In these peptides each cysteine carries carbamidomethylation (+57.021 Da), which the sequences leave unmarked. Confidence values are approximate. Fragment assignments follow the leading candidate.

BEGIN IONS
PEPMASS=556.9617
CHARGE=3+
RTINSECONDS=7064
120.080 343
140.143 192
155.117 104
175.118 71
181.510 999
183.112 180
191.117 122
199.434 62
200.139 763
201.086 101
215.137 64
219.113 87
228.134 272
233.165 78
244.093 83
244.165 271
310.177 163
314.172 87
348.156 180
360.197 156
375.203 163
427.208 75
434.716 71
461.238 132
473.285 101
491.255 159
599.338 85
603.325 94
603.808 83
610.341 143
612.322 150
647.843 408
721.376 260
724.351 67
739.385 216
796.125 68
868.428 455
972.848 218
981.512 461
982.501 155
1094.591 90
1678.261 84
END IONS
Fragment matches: y1+ 175.12 | y3+ 360.20 | y4+ 473.29 | y5+ 610.34 | y6+ 739.39 | y7+ 868.43 | y7++ 434.72 | y8+ 981.51 | y8++ 491.26 | y9+ 1094.59 | y10++ 612.32 | y11++ 647.84 | y12++ 721.38 | b2+ 228.13 | b3+ 375.20 | y10-H2O++ 603.33 | y10-NH3++ 603.81 | a2+ 200.14 | int. FA-CO 191.12 | int. AE 201.09 | int. FA 219.11 | int. AEI 314.17 | int. FAE 348.16 | int. LFAE 461.24 | imm F 120.08
Top hit: NLFAEIIEEHLANR (confident, 99%)
Precursor mass error: +0.1 ppm
Bonds covered: 11 of 13
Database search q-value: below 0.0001
Protein: Histone PARylation factor 1 (HPF1, Q9NWY4)
Organism: Homo sapiens
Precursor neutral mass: 1667.863 Da

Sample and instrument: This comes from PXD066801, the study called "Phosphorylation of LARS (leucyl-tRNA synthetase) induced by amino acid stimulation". The sample originates from Homo sapiens. The sample: strain: HEK293T; material: cells; genotype: overexpression of FLAG-tagged LARS; extract: anti-FLAG affinity purification, in-gel digest of LARS band. Digest: trypsin. Acquired on Orbitrap Eclipse.